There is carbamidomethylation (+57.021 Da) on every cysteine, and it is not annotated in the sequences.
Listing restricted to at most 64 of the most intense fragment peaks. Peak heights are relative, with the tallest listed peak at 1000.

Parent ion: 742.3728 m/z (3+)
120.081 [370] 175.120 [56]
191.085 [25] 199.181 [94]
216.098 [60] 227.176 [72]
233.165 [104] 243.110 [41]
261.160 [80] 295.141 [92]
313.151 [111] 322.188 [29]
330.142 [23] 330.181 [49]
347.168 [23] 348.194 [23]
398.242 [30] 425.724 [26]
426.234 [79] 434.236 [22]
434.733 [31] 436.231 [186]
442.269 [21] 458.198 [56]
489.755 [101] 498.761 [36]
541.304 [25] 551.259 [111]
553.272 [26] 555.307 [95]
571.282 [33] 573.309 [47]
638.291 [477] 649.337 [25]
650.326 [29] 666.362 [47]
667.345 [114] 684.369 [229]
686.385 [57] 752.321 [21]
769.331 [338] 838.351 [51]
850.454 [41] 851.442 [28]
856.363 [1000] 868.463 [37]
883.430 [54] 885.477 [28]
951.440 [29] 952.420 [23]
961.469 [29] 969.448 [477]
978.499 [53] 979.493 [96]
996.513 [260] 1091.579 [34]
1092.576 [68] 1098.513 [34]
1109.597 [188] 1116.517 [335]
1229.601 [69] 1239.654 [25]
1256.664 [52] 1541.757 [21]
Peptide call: LLSQNQPSQIFLSMSDNFR
Confidence in the match: very strong, 99%
PTMs: none | Chemical formula: C97H153N27O31S | Theoretical neutral mass: 2224.0947 Da | Mass error: +0.9 ppm | Explained intensity: 89% | Bonds covered: 14 of 18 | Taxon: Homo sapiens | Neutral mass: 2224.097 Da | Residues whose order the peaks leave open: S3-Q4, N5-Q6, P7-S8
Ion assignments:
120.081 [370][imm(F)] 175.120 [56][y1]
191.085 [25][n/a] 199.181 [94][a2]
216.098 [60][internal SQ] 227.176 [72][b2]
233.165 [104][internal IF-CO] 243.110 [41][internal QN]
261.160 [80][internal IF] 295.141 [92][internal QPS-H2O]
313.151 [111][internal QPS] 322.188 [29][y2]
330.142 [23][internal SQN] 330.181 [49][internal FLS-H2O]
347.168 [23][n/a] 348.194 [23][internal FLS]
398.242 [30][n/a] 425.724 [26][n/a]
426.234 [79][internal PSQI] 434.236 [22][n/a]
434.733 [31][n/a] 436.231 [186][y3]
442.269 [21][b4] 458.198 [56][internal SQNQ]
489.755 [101][n/a] 498.761 [36][n/a]
541.304 [25][n/a] 551.259 [111][y4]
553.272 [26][n/a] 555.307 [95][n/a]
571.282 [33][n/a] 573.309 [47][n/a]
638.291 [477][y5] 649.337 [25][n/a]
650.326 [29][n/a] 666.362 [47][b6-H2O]
667.345 [114][b6-NH3] 684.369 [229][b6]
686.385 [57][internal PSQIFL] 752.321 [21][n/a]
769.331 [338][y6] 838.351 [51][y7-H2O]
850.454 [41][n/a] 851.442 [28][n/a]
856.363 [1000][y7] 868.463 [37][b8]
883.430 [54][y15-H2O²⁺] 885.477 [28][n/a]
951.440 [29][y8-H2O] 952.420 [23][y8-NH3]
961.469 [29][n/a] 969.448 [477][y8]
978.499 [53][b9-H2O] 979.493 [96][b9-NH3]
996.513 [260][b9] 1091.579 [34][b10-H2O]
1092.576 [68][b10-NH3] 1098.513 [34][y9-H2O]
1109.597 [188][b10] 1116.517 [335][y9]
1229.601 [69][y10] 1239.654 [25][n/a]
1256.664 [52][b11] 1541.757 [21][y13]

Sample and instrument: The sample comes from Homo sapiens. Enzyme: trypsin. Acquired with HCD fragmentation.